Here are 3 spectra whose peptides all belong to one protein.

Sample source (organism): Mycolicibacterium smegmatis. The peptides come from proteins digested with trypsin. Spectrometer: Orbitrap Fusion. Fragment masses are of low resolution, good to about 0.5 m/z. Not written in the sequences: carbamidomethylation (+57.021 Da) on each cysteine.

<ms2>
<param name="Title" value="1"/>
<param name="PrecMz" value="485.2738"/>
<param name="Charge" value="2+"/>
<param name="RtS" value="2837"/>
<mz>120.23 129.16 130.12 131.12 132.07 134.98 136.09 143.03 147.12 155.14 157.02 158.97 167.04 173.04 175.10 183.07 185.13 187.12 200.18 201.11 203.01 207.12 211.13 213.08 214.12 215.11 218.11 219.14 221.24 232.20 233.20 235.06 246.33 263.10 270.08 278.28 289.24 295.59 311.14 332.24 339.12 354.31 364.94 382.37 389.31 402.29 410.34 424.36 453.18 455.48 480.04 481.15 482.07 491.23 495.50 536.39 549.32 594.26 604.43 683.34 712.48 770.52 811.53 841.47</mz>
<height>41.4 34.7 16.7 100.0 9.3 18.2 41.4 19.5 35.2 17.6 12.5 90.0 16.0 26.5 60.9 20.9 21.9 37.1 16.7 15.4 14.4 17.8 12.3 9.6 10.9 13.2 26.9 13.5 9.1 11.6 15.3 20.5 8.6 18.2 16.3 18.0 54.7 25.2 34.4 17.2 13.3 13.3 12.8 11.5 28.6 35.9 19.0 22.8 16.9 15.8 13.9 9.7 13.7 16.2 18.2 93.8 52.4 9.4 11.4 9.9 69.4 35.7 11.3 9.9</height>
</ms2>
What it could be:
* SAVYFIAAK - 0.99
Ion assignments: 131.12 = a2, 158.97 = b2, 712.48 = y6, 289.24 = y3, 549.32 = y5, 120.23 = Imm-F, 136.09 = Imm-Y, 402.29 = y4, 147.12 = y1, 129.16 = y1-H2O, 218.11 = y2, 200.18 = y2-H2O, 811.53 = y7

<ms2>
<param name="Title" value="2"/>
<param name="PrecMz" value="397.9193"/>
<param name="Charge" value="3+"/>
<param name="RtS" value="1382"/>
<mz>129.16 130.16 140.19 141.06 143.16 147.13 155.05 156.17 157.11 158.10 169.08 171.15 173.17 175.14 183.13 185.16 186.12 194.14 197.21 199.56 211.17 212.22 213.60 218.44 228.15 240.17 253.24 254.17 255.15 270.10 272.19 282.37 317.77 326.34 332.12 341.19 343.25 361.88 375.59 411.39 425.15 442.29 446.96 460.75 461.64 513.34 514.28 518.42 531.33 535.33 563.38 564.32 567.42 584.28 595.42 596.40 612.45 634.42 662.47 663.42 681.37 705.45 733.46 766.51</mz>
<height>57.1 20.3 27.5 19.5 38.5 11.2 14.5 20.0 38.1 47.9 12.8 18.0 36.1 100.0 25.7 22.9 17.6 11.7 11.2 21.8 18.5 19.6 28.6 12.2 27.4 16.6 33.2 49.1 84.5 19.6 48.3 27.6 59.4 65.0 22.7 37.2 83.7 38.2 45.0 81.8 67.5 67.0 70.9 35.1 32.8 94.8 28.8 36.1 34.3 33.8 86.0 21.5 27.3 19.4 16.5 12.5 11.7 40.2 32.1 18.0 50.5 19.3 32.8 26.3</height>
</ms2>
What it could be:
* LRRPGVAVAPR - 0.99
Ion assignments: 175.14 = y1, 513.34 = y5, 343.25 = y3, 425.15 = b8^2+, 442.29 = y4, 254.17 = y2-H2O, 272.19 = y2, 157.11 = y1-H2O, 460.75 = b9^2+, 514.28 = y5 M+1, 766.51 = y8, 595.42 = y6-NH3, 612.45 = y6

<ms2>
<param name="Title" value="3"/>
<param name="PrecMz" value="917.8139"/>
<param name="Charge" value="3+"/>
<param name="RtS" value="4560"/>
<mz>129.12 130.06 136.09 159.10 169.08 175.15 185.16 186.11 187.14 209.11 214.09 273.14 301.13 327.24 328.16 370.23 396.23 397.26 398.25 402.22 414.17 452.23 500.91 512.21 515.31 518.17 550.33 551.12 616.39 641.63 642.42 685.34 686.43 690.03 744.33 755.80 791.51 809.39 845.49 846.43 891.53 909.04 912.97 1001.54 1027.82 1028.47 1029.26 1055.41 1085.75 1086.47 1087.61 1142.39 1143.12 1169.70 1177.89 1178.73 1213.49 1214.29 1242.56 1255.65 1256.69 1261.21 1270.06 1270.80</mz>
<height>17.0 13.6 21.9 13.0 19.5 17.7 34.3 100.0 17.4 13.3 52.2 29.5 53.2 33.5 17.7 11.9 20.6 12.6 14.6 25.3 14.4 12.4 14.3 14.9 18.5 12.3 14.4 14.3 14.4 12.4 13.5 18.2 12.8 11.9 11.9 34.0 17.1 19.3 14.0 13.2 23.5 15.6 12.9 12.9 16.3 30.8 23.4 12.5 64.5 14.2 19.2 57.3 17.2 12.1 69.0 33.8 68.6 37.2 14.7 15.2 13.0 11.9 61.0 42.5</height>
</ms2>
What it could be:
* NVLAALDTERPQSTPALETQVDLNR - 0.99
Ion assignments: 186.11 = a2, 1177.89 = y21^2+, 1213.49 = y22^2+, 1085.75 = y19^2+, 1270.06 = y23^2+, 1142.39 = y20^2+, 214.09 = b2, 327.24 = b3, 1028.47 = y18^2+, 402.22 = y3, 809.39 = y22^3+, 1087.61 = y9, 175.15 = y1, 1255.65 = y11, 398.25 = b4, 616.39 = y5, 845.49 = y7, 1256.69 = y11 M+1, 912.97 = y16^2+, 452.23 = b5-NH3, 370.23 = a4, 744.33 = y6

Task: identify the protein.
DNA 3'-5' helicase (MSMEI_5776, I7GFW3).

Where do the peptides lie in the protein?
SAVYFIAAK (50-58), NVLAALDTERPQSTPALETQVDLNR (371-395), LRRPGVAVAPR (502-512).

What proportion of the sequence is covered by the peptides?
7% (45 of 691 residues).